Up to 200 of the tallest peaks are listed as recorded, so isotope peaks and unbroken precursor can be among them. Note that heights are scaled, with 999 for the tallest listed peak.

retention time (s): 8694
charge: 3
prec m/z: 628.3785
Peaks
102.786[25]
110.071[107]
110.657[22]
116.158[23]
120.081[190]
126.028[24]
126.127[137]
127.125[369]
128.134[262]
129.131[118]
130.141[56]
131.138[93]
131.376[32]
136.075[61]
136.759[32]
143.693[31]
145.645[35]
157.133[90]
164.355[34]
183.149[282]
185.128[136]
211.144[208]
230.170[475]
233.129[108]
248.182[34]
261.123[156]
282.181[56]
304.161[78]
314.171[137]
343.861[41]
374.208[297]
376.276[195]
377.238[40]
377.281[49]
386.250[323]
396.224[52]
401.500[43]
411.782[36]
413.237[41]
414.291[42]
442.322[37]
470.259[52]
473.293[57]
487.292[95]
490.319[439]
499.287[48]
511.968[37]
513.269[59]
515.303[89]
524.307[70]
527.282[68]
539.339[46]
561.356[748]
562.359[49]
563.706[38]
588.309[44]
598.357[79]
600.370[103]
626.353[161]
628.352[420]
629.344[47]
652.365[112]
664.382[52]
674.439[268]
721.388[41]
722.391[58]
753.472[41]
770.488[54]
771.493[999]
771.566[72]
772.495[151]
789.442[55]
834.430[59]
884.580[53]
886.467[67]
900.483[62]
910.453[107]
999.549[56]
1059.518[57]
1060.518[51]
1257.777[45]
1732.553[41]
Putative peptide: IAEVGGVPYLLPLANK(tmt) (99%)
PTMs: a TMT 6/10/11-plex tag on K16
Formula: C86[13C]4H148N19[15N]O23
Mass error: +0.3 ppm
Share of listed intensity explained: 72%
Organism: Felis catus
Fragment annotation:
- 126.127: reporter
- 127.125: reporter
- 128.134: reporter
- 129.131: reporter
- 130.141: reporter
- 131.138: reporter
- 136.075: immonium Y
- 157.133: a2
- 183.149: int. LP-CO
- 185.128: b2
- 211.144: int. LP
- 230.170: cleaved tag
- 233.129: int. PY-CO
- 261.123: int. PY
- 282.181: int. PLA
- 314.171: b3
- 374.208: int. PYL
- 376.276: y1
- 377.281: y1 M+1
- 386.250: y5++
- 396.224: int. PLAN
- 413.237: b4
- 470.259: b5
- 473.293: y2-NH3
- 487.292: int. PYLL
- 490.319: y2
- 499.287: a6
- 527.282: b6
- 561.356: y3
- 562.359: y3 M+1
- 598.357: a7
- 626.353: b7
- 674.439: y4
- 771.493: y5
- 772.495: y5 M+1
- 884.580: y6
- 886.467: b9
- 999.549: b10
- 1257.777: y9

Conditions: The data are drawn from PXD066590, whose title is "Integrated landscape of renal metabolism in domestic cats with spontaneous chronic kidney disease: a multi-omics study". Sampled organism(s): Felis catus. Sample details: material: kidney medulla. The sample was digested using trypsin. The instrument used was Orbitrap Fusion Lumos.